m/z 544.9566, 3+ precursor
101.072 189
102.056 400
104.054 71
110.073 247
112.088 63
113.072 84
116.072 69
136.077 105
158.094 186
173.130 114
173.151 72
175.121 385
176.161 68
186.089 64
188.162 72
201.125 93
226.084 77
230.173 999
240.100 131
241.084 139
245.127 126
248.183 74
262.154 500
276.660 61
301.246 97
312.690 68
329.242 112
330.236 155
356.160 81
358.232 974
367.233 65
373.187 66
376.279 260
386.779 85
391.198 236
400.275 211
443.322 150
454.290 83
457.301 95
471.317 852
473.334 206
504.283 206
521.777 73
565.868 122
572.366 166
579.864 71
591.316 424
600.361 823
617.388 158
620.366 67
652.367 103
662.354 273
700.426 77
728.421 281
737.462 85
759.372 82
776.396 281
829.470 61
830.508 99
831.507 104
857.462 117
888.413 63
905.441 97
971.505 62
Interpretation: (+229.16)-QLEQENASLESR
Match probability: 99%
Elemental formula: C64[13C]4H114N19[15N]O26; Theoretical neutral mass: 1631.8318 Da; Precursor mass error: +9.9 ppm; Matched intensity: 72%; Bond coverage: 11 of 11; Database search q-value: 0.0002; Source protein: Keratin, type I cuticular Ha5 (Krt35, Q497I4); Residues: 117-128; Neutral mass: 1631.848 Da; Residues the ladder does not order: none
Assignments:
101.072 189 Imm-Q
102.056 400 Imm-E
104.054 71 ?
110.073 247 ?
112.088 63 Imm-R-17
113.072 84 ?
116.072 69 ?
136.077 105 ?
158.094 186 y1-17
173.130 114 int. SL-28
173.151 72 ?
175.121 385 y1
176.161 68 ?
186.089 64 int. NA
188.162 72 ?
201.125 93 int. SL
226.084 77 ?
230.173 999 tag ion
240.100 131 ?
241.084 139 ?
245.127 126 y2-17
248.183 74 ?
262.154 500 y2
276.660 61 ?
301.246 97 ?
312.690 68 ?
329.242 112 ?
330.236 155 a1
356.160 81 ?
358.232 974 b1
367.233 65 ?
373.187 66 y3-18
376.279 260 ?
386.779 85 ?
391.198 236 y3
400.275 211 ?
443.322 150 a2
454.290 83 b2-17
457.301 95 ?
471.317 852 b2
473.334 206 ?
504.283 206 y4
521.777 73 ?
565.868 122 ?
572.366 166 a3
579.864 71 ?
591.316 424 y5
600.361 823 b3
617.388 158 ?
620.366 67 ?
652.367 103 ?
662.354 273 y6
700.426 77 a4
728.421 281 b4
737.462 85 ?
759.372 82 y7-17
776.396 281 y7
829.470 61 a5
830.508 99 ?
831.507 104 ?
857.462 117 b5
888.413 63 y8-17
905.441 97 y8
971.505 62 b6

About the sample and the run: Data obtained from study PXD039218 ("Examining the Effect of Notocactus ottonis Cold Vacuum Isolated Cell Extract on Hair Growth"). Conditions of this sample: organism: Mus musculus; material: skin; treatment: vehicle (propylene glycol, ethanol, water); time: 1 week; fraction: 4. The proteins had been digested by trypsin. The instrument was Q Exactive, and the fragmentation method was HCD.